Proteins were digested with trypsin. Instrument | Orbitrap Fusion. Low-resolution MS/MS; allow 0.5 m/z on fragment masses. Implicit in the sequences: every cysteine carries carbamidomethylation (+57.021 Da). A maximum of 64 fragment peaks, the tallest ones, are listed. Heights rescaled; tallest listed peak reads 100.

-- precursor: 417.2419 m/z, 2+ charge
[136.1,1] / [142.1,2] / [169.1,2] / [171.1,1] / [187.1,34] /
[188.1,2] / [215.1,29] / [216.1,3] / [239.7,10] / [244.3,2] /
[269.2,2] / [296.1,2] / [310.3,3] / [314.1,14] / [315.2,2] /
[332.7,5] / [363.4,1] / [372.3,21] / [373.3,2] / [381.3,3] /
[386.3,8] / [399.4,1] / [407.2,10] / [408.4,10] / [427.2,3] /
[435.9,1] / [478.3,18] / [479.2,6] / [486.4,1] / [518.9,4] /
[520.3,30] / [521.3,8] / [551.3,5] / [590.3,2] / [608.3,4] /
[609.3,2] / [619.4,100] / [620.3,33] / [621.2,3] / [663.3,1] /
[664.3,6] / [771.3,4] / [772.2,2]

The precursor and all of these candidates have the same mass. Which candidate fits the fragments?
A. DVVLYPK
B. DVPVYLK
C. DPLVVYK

A.

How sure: high
Peaks accounted for:
| m/z | ion |
|---|---|
| 244.3 | y2 |
| 407.2 | y3 |
| 520.3 | y4 |
| 619.4 | y5 |
| 310.3 | y5++ |
| 215.1 | b2 |
| 314.1 | b3 |
| 427.2 | b4 |
| 590.3 | b5 |
| 187.1 | a2 |
| 136.1 | Y immonium |
| 521.3 | y4 isotope |
| 620.3 | y5 isotope |